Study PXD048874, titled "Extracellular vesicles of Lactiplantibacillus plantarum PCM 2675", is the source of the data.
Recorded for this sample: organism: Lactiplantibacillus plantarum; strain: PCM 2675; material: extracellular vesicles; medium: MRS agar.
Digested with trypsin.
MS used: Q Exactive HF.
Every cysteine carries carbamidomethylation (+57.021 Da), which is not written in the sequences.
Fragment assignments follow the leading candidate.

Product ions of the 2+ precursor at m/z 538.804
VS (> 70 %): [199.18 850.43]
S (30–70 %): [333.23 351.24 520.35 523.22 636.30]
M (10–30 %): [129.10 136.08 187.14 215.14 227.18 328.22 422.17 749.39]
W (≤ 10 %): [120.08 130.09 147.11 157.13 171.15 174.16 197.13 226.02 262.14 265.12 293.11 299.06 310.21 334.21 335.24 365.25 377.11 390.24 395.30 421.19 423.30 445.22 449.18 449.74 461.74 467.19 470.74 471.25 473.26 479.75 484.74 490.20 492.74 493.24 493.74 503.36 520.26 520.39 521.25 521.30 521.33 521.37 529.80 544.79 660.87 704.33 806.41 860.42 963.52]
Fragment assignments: y1 (147.11); y2 (262.14); y3 (422.17); y4 (523.22); y5 (636.30); y6 (749.39); y7 (850.43); y8 (963.52); b2 (227.18); b3 (328.22); y1-18 (129.10); y1-17 (130.09); y8-18^2 (473.26); b3-18 (310.21); b4-18 (423.30); a2 (199.18); p-18^2 (529.80); int. IT-28 (187.14); int. IT-18 (197.13); int. IT (215.14); int. TCD (377.11); int. ITCD (490.20)
Rank 1: LITLITCDK
Estimated confidence: 0.99
Modifications: only the fixed ones
Formula: C47H85N11O15S
Calculated monoisotopic mass: 1075.5947 Da
Matched intensity: 62%
Backbone bonds with an ion: 8 of 8
Measured neutral mass: 1075.593 Da
Order taken from the database: none